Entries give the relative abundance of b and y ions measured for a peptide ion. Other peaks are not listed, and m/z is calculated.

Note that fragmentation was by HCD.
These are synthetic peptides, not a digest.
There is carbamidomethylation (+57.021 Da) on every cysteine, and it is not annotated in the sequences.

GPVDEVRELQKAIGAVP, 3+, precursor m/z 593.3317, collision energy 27
```text
<peak mz="116.071" i="999"/> (y1+)
<peak mz="155.081" i="70"/> (b2+)
<peak mz="215.139" i="40"/> (y2+)
<peak mz="254.150" i="40"/> (b3+)
<peak mz="369.177" i="30"/> (b4+)
<peak mz="597.288" i="30"/> (b6+)
<peak mz="626.338" i="20"/> (b11++)
<peak mz="640.888" i="20"/> (y12++)
<peak mz="661.857" i="80"/> (b12++)
<peak mz="705.409" i="50"/> (y13++)
<peak mz="718.399" i="60"/> (b13++)
<peak mz="746.910" i="60"/> (b14++)
<peak mz="753.389" i="30"/> (b7+)
<peak mz="762.923" i="80"/> (y14++)
<peak mz="782.428" i="480"/> (b15++)
<peak mz="812.457" i="50"/> (y15++)
<peak mz="831.962" i="629"/> (b16++)
<peak mz="882.432" i="30"/> (b8+)
<peak mz="995.516" i="110"/> (b9+)
<peak mz="1123.574" i="200"/> (b10+)
<peak mz="1251.669" i="20"/> (b11+)
<peak mz="1322.706" i="20"/> (b12+)
```

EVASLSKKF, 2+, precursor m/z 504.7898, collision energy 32
```text
<peak mz="166.086" i="260"/> (y1+)
<peak mz="229.118" i="460"/> (b2+)
<peak mz="255.158" i="10"/> (y4++)
<peak mz="294.181" i="390"/> (y2+)
<peak mz="300.155" i="70"/> (b3+)
<peak mz="311.700" i="80"/> (y5++)
<peak mz="355.216" i="240"/> (y6++)
<peak mz="387.187" i="40"/> (b4+)
<peak mz="390.734" i="380"/> (y7++)
<peak mz="422.276" i="190"/> (y3+)
<peak mz="440.269" i="90"/> (y8++)
<peak mz="509.308" i="480"/> (y4+)
<peak mz="622.392" i="280"/> (y5+)
<peak mz="709.424" i="509"/> (y6+)
<peak mz="715.398" i="10"/> (b7+)
<peak mz="780.461" i="999"/> (y7+)
<peak mz="843.493" i="90"/> (b8+)
<peak mz="879.530" i="30"/> (y8+)
```

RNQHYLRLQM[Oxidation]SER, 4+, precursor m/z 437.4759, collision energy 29
```text
<peak mz="175.119" i="285"/> (y1+)
<peak mz="200.109" i="14"/> (b3++)
<peak mz="268.638" i="500"/> (b4++)
<peak mz="271.151" i="128"/> (b2+)
<peak mz="304.162" i="71"/> (y2+)
<peak mz="323.511" i="43"/> (b7+++)
<peak mz="350.170" i="157"/> (b5++)
<peak mz="391.194" i="157"/> (y3+)
<peak mz="399.210" i="799"/> (b3+)
<peak mz="403.892" i="100"/> (b9+++)
<peak mz="404.545" i="57"/> (y9+++)
<peak mz="406.712" i="86"/> (b6++)
<peak mz="450.231" i="200"/> (y10+++)
<peak mz="452.903" i="71"/> (b10+++)
<peak mz="468.240" i="114"/> (y7++)
<peak mz="481.914" i="29"/> (b11+++)
<peak mz="484.762" i="29"/> (b7++)
<peak mz="524.782" i="742"/> (y8++)
<peak mz="524.928" i="29"/> (b12+++)
<peak mz="530.932" i="29"/> (y12+++)
<peak mz="536.269" i="485"/> (b4+)
<peak mz="538.229" i="29"/> (y4+)
<peak mz="541.304" i="71"/> (b8++)
<peak mz="605.334" i="57"/> (b9++)
<peak mz="606.314" i="999"/> (y9++)
<peak mz="674.843" i="71"/> (y10++)
```

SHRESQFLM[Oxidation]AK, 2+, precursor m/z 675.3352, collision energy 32
```text
<peak mz="147.113" i="460"/> (y1+)
<peak mz="218.150" i="729"/> (y2+)
<peak mz="225.098" i="240"/> (b2+)
<peak mz="363.170" i="250"/> (b6++)
<peak mz="365.185" i="519"/> (y3+)
<peak mz="381.199" i="150"/> (b3+)
<peak mz="436.704" i="929"/> (b7++)
<peak mz="478.269" i="150"/> (y4+)
<peak mz="485.239" i="30"/> (y8++)
<peak mz="493.246" i="999"/> (b8++)
<peak mz="510.242" i="90"/> (b4+)
<peak mz="563.290" i="70"/> (y9++)
<peak mz="566.764" i="789"/> (b9++)
<peak mz="597.274" i="80"/> (b5+)
<peak mz="602.282" i="250"/> (b10++)
<peak mz="625.338" i="100"/> (y5+)
<peak mz="631.819" i="60"/> (y10++)
<peak mz="725.333" i="430"/> (b6+)
<peak mz="840.428" i="60"/> (y7+)
<peak mz="872.401" i="699"/> (b7+)
<peak mz="969.471" i="100"/> (y8+)
<peak mz="985.485" i="899"/> (b8+)
<peak mz="1125.572" i="40"/> (y9+)
<peak mz="1132.520" i="280"/> (b9+)
<peak mz="1203.557" i="140"/> (b10+)
```

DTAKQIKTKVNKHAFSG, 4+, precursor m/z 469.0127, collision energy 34
```text
<peak mz="163.071" i="999"/> (y2+)
<peak mz="217.082" i="300"/> (b2+)
<peak mz="288.119" i="20"/> (b3+)
<peak mz="310.140" i="80"/> (y3+)
<peak mz="380.690" i="20"/> (y7++)
<peak mz="381.177" i="20"/> (y4+)
<peak mz="406.231" i="30"/> (y11+++)
<peak mz="416.214" i="80"/> (b4+)
<peak mz="430.225" i="20"/> (y8++)
<peak mz="443.753" i="80"/> (b8++)
<peak mz="486.612" i="90"/> (y13+++)
<peak mz="494.272" i="70"/> (y9++)
<peak mz="507.801" i="60"/> (b9++)
<peak mz="518.236" i="80"/> (y5+)
<peak mz="521.970" i="240"/> (b14+++)
<peak mz="529.311" i="110"/> (y14+++)
<peak mz="544.273" i="160"/> (b5+)
<peak mz="544.796" i="140"/> (y10++)
<peak mz="552.990" i="310"/> (y15+++)
<peak mz="557.335" i="60"/> (b10++)
<peak mz="570.993" i="120"/> (b15+++)
<peak mz="586.672" i="70"/> (y16+++)
<peak mz="608.844" i="120"/> (y11++)
<peak mz="614.356" i="40"/> (b11++)
<peak mz="646.331" i="40"/> (y6+)
<peak mz="657.357" i="120"/> (b6+)
<peak mz="665.385" i="90"/> (y12++)
<peak mz="678.404" i="50"/> (b12++)
<peak mz="729.415" i="110"/> (y13++)
<peak mz="760.374" i="80"/> (y7+)
<peak mz="785.452" i="30"/> (b7+)
<peak mz="859.442" i="60"/> (y8+)
<peak mz="1088.585" i="20"/> (y10+)
```